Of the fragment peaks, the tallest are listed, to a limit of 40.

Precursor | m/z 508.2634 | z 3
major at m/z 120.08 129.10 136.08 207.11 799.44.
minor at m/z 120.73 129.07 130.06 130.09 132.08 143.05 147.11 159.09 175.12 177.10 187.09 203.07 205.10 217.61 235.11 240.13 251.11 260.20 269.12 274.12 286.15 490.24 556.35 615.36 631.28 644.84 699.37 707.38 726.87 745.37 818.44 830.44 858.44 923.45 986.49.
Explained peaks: 136.08 immonium Y | 207.11 a2 | 120.08 immonium F | 799.44 y7 | 235.11 b2 | 644.84 y11(2+) | 175.12 y1 | 274.12 b3-18 | 177.10 internal-GF-28 | 490.24 b9(2+) | 286.15 y2-17 | 615.36 y5 | 205.10 internal-GF
Proposed peptide: AYGFERPSAIQQR (prob. 70%)

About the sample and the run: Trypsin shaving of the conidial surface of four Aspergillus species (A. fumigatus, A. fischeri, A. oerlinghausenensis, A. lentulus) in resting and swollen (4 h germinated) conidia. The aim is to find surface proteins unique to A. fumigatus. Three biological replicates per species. Recorded for this sample: material: conidial surface peptides (trypsin shaving); medium: potato dextrose agar. The peptides result from digestion with trypsin. Acquisition instrument: Q Exactive HF.